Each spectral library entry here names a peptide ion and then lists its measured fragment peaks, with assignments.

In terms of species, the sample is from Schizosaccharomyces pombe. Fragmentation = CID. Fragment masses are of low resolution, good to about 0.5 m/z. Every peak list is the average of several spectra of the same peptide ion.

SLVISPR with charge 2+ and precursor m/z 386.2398
[359.20, 999] <y3>|[413.20, 486] <b4>|[571.40, 454] <y5>|[472.30, 353] <y4>
[376.90, 239]|[300.10, 180] <b3>|[272.10, 168] <y2 or a3>|[173.20, 156] <a2>
[368.10, 153]|[201.10, 130] <b2>|[175.10, 82] <y1>|[500.30, 81] <b5>
[349.20, 77]|[367.30, 72]|[379.60, 62]|[286.20, 51] <y5++>
[377.90, 46]|[369.10, 41]|[255.10, 41] <y2-NH3>|[350.20, 40]
[340.10, 38]|[351.00, 35]|[342.20, 34] <y3-NH3>|[333.30, 30]
[482.20, 30] <b5-H2O>|[258.20, 30]|[326.10, 29]|[374.20, 28]
[484.30, 27]|[485.30, 27]|[331.50, 26]|[360.10, 25] <y3 isotope>
[371.30, 24]|[327.10, 21]|[335.80, 21]|[363.40, 21]
[370.20, 20]|[296.20, 20]|[380.70, 19]|[435.70, 18]
Confidence: 99%